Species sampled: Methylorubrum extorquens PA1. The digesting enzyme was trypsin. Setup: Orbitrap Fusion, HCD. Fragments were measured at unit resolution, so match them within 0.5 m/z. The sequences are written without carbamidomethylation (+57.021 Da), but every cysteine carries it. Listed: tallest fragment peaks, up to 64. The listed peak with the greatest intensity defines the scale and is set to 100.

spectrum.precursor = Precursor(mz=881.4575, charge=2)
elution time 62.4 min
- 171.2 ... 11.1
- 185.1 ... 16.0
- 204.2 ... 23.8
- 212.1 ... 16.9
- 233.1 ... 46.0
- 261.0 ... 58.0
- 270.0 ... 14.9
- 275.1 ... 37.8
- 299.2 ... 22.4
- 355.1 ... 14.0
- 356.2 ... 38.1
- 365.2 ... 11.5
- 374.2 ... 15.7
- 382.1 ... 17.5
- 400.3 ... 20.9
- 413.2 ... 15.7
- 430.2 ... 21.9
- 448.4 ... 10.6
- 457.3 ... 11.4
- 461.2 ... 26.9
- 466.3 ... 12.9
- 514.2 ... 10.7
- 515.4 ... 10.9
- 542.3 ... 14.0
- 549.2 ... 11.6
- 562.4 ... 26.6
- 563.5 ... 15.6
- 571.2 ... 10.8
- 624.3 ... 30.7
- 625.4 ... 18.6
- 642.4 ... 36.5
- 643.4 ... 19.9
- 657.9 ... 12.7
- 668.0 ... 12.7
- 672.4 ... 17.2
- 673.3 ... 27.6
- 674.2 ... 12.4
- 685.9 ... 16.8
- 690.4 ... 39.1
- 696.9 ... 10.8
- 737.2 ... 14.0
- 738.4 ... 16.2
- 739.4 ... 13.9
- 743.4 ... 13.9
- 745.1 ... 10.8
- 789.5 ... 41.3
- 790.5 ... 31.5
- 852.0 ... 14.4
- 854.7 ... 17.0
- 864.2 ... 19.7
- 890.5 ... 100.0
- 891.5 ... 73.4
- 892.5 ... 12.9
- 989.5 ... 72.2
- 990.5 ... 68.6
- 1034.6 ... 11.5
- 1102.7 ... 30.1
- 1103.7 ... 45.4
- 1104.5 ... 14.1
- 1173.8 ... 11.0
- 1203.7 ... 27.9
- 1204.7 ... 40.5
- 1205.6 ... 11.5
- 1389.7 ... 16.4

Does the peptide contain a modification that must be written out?
No modifications to list.

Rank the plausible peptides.
EMLGQTLVTVQTGEAGK
Reliability: 0.99

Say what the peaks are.
204.2 (y2), 233.1 (a2), 261.0 (b2), 275.1 (y3), 356.2 (b3-H2O), 374.2 (b3), 413.2 (b4-H2O), 461.2 (y5), 542.3 (b5-NH3), 562.4 (y6), 642.4 (b6-H2O), 672.4 (y7-H2O), 673.3 (y7-NH3), 674.2 (y7-NH3 isotope), 690.4 (y7), 789.5 (y8), 890.5 (y9), 891.5 (y9 isotope), 989.5 (y10), 1102.7 (y11), 1203.7 (y12)

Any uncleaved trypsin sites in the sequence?
Missed sites: 0.